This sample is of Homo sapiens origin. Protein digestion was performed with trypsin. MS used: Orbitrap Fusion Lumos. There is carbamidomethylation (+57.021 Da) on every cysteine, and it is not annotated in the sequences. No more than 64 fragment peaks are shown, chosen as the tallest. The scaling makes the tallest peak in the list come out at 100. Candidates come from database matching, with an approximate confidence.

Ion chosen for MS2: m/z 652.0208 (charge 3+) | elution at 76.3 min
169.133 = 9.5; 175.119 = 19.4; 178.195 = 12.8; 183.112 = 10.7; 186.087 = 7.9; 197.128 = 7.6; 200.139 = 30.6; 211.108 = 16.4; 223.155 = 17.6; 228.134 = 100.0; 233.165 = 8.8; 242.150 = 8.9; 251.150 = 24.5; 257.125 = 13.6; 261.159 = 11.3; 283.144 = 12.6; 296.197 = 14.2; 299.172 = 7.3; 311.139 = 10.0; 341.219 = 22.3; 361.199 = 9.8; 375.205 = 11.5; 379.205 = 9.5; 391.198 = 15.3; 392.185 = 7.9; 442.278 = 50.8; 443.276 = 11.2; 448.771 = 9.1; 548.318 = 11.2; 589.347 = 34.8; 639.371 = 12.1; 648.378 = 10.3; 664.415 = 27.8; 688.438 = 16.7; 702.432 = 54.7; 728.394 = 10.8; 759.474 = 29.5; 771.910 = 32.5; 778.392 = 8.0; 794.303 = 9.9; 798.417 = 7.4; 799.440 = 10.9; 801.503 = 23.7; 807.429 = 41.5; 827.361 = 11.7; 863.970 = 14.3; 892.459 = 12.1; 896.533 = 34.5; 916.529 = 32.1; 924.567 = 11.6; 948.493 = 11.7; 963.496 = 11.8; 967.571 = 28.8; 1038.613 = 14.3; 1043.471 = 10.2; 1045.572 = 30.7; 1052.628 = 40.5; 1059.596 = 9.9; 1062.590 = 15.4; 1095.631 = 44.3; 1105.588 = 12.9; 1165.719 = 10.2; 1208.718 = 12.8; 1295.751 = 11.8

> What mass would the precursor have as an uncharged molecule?
1953.041 Da; that is (m/z − 1.00728) times 3.

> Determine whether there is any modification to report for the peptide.
None to report.

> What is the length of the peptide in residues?
It has 19 residues.

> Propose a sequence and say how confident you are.
INIASCSLGAAHASVILTR
Assignment confidence: 99%

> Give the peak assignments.
y1 at 175.119, a2 at 200.139, b2-NH3 at 211.108, b2 at 228.134, internal LGA at 242.150, internal NIA at 299.172, b3 at 341.219, y8++ at 448.771, y11++ at 548.318, y13-H2O++ at 639.371, y13++ at 648.378, y6 at 688.438, y14++ at 728.394, y7 at 759.474, y15++ at 771.910, y16-H2O++ at 798.417, y16++ at 807.429, y17++ at 863.970, y8 at 896.533, y9 at 967.571, y10 at 1038.613, y11 at 1095.631, y12 at 1208.718, y13 at 1295.751

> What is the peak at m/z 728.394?
m/z 728.394 is labelled y14++, which refers to the last 14 residues (CSLGAAHASVILTR), charge 2+.